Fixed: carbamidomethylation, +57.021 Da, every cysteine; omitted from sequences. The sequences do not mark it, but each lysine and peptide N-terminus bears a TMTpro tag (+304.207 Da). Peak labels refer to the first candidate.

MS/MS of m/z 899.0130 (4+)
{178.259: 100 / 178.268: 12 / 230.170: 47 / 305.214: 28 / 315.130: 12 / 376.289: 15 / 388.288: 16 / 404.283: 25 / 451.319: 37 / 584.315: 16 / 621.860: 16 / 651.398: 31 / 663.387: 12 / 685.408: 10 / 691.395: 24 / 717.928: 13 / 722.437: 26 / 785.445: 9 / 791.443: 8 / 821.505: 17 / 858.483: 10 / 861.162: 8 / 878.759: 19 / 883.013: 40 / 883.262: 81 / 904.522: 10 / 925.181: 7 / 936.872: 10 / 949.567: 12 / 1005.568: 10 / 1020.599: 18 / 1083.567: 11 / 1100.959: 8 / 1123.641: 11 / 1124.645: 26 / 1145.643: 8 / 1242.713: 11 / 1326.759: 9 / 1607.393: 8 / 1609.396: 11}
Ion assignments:
  451.319 y1 +K
  651.398 y3 +AE
  722.437 y4 +A
  821.505 y5 +V
  949.567 y6 +Q
  1020.599 y7 +A
  404.283 b1 +V
  691.395 b4 +TAD
  685.408 b7++ +M[Oxidation]VK
  785.445 b9++ +EA
  858.483 b15+++
  376.289 a1
  883.013 parent-CH4SO++++
  305.214 cleaved tag
  883.262 parent-CH4SO++++ 13C
Ranking:
1. VTADM[Oxidation]VKEALEEAEKAQVAAEK: highly likely, 90%
Error: +1.5 ppm
Matched intensity: 48%
Bonds covered: 10 of 21
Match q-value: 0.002
From protein: Laminin subunit beta-1 (Lamb1, P02469)
Organism: Mus musculus
Residues the ladder does not order: T2-D4, M5-K7, E8-A9, L10-K15, A20-E21

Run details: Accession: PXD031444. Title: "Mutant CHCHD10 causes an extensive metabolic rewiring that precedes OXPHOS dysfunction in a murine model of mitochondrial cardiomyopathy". Sample source (organism): Mus musculus. Sample details: material: heart. The proteins underwent trypsin digestion. Acquisition details: instrument Orbitrap Fusion Lumos, fragmentation HCD.